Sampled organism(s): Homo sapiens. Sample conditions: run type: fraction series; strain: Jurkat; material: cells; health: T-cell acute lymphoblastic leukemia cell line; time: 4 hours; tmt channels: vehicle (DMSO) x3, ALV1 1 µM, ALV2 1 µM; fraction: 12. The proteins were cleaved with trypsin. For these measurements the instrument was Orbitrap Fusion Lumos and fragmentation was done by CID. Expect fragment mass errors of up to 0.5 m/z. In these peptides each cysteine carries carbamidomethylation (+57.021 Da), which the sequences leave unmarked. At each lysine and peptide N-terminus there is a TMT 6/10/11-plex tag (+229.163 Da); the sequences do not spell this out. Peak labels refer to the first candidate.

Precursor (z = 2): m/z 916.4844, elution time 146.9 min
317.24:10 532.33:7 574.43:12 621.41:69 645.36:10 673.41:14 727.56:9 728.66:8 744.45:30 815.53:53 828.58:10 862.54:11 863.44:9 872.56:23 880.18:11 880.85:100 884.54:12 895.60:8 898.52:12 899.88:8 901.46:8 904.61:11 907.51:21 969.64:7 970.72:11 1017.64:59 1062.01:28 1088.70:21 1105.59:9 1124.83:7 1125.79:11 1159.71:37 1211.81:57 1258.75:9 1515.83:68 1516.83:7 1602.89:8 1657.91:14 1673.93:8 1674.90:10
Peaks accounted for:
  621.41 y5
  1017.64 y9
  1088.70 y10 +A
  1159.71 y11 +A
  1258.75 y12 +V
  1515.83 y14 +PC
  317.24 b1 +S
  574.43 b3 +PC
  673.41 b4 +V
  744.45 b5 +A
  815.53 b6 +A
  1211.81 b10
  1657.91 b14
  532.33 y4-H2O
  645.36 a4
  884.54 a7
  907.51 p-H2O++
  1516.83 y14 iso1
Candidate: SPCVAAPALDAFVER
Estimated probability: 99%
Formula: C78[13C]4H131N20[15N]O24S; Calculated monoisotopic mass: 1830.9501 Da; Backbone bonds with an ion: 7 of 14; Species: Homo sapiens; Measured neutral mass: 1830.954 Da; Order taken from the database: P2-C3, P7-D10, A11-E14